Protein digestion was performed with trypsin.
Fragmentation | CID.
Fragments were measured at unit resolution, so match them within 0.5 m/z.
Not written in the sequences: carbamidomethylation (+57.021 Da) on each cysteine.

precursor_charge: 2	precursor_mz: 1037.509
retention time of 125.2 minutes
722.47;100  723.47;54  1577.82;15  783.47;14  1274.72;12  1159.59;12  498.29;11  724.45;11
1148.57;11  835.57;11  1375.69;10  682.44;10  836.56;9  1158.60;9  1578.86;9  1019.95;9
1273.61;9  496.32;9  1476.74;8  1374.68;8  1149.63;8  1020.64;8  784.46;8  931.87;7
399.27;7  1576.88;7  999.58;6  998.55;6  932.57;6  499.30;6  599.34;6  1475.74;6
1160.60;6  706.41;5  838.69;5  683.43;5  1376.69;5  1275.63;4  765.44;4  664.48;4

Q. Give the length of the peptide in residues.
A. The peptide is 17 residues long.

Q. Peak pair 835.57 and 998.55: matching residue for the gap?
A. Gap: 162.98 | Match: tyrosine (Y) | Residue mass: 163.06

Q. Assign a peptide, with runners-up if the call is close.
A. [+42.0106]-AVWVTTTDCYIPEHAIR, probability 0.99

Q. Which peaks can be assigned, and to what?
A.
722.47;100 [y6]  723.47;54 [y6 isotope]  1577.82;15 [none]  783.47;14 [b7-H2O]  1274.72;12 [none]  1159.59;12 [none]  498.29;11 [b4]  724.45;11 [none]
1148.57;11 [none]  835.57;11 [y7]  1375.69;10 [none]  682.44;10 [b6-H2O]  836.56;9 [none]  1158.60;9 [y9]  1578.86;9 [none]  1019.95;9 [none]
1273.61;9 [y10]  496.32;9 [y4]  1476.74;8 [none]  1374.68;8 [y11]  1149.63;8 [none]  1020.64;8 [none]  784.46;8 [none]  931.87;7 [none]
399.27;7 [b3]  1576.88;7 [y13]  999.58;6 [none]  998.55;6 [y8]  932.57;6 [none]  499.30;6 [none]  599.34;6 [b5]  1475.74;6 [y12]
1160.60;6 [none]  706.41;5 [none]  838.69;5 [y14++]  683.43;5 [b6-H2O isotope]  1376.69;5 [none]  1275.63;4 [none]  765.44;4 [none]  664.48;4 [none]

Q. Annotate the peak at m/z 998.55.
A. m/z 998.55 corresponds to y8, i.e. the last 8 residues (YIPEHAIR), charge 1+.

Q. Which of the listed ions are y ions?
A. y4, y6, y7, y8, y9, y10, y11, y12, y13 and y14.

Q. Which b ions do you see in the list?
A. b3, b4 and b5.

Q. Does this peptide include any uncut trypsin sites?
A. None present.